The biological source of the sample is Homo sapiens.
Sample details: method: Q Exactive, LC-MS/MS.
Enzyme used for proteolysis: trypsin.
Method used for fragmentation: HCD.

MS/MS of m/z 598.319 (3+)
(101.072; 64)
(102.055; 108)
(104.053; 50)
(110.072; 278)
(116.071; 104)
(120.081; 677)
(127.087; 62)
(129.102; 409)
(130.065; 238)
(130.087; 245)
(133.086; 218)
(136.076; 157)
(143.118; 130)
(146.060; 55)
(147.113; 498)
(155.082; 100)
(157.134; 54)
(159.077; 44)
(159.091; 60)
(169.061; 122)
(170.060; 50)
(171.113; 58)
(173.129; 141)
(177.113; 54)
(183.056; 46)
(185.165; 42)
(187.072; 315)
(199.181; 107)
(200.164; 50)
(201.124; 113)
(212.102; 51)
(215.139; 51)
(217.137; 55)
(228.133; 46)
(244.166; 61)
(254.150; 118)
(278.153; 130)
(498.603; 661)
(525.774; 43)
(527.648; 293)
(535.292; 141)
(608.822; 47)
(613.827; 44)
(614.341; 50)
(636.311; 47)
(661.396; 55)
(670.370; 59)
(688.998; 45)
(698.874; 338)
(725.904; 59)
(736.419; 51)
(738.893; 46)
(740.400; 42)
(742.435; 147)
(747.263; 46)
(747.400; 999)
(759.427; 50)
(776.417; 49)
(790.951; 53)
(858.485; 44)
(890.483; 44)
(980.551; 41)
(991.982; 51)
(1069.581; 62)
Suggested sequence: EGIPGLYRGITPNFMK - almost certain
Molecular formula: C82H129N21O22S | Calculated mass: 1791.9342 Da | Matched intensity: 62% | Backbone bonds with an ion: 8 of 15 | Source protein: Mitochondrial adenyl nucleotide antiporter SLC25A24 (SLC25A24, Q6NUK1) | Taxon: Homo sapiens | Residues the ladder does not order: E1-G2, Y7-T11, P12-F14
Fragment ions: 747.400: y13(2+), 120.081: imm(F), 498.603: y13(3+), 147.113: y1, 129.102: y1-18, 698.874: y12(2+), 187.072: b2, 130.087: y1-17, 136.076: imm(Y), 143.118: int. GI-28, 278.153: y2, 169.061: b2-18, 102.055: a1, 155.082: int. PG, 127.087: int. PG-28, 670.370: y11(2+), 171.113: int. GI, 215.139: int. IT, 212.102: int. PN, 104.053: imm(M), 636.311: y5, 738.893: y13-17(2+), 613.827: y10(2+), 159.077: a2